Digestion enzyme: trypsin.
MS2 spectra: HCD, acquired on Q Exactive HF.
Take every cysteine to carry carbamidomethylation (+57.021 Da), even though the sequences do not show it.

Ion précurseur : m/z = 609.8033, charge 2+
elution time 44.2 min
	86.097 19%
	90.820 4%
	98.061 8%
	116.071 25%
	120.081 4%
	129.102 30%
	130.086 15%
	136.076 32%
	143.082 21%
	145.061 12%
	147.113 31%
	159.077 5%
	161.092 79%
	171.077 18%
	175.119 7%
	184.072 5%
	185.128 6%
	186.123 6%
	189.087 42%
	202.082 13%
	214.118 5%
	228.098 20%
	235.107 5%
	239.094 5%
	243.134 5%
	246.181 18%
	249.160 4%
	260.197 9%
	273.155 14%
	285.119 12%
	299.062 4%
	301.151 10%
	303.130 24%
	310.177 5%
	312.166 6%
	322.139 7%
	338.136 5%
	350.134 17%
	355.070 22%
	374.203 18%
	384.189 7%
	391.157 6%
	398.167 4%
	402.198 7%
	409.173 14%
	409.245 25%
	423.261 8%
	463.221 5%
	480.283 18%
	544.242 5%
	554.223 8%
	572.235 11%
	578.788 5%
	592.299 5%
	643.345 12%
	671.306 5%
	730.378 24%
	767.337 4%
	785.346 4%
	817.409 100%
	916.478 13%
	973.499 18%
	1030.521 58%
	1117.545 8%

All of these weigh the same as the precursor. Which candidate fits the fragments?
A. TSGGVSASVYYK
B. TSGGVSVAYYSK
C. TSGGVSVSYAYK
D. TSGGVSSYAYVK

TSGGVSSYAYVK, option D.

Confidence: 99%
Marked peaks:
147.113  y1+
246.181  y2+
409.245  y3+
480.283  y4+
643.345  y5+
730.378  y6+
817.409  y7+
916.478  y8+
973.499  y9+
1030.521  y10+
1117.545  y11+
189.087  b2+
303.130  b4+
402.198  b5+
129.102  y1-H2O+
130.086  y1-NH3+
171.077  b2-H2O+
228.098  b3-H2O+
285.119  b4-H2O+
384.189  b5-H2O+
161.092  a2+
374.203  a5+
145.061  int. SG
184.072  int. SGG-H2O
202.082  int. SGG
214.118  int. GGV
235.107  int. YA
301.151  int. SGGV
322.139  int. SYA
338.136  int. SSY
409.173  int. SSYA
136.076  immonium Y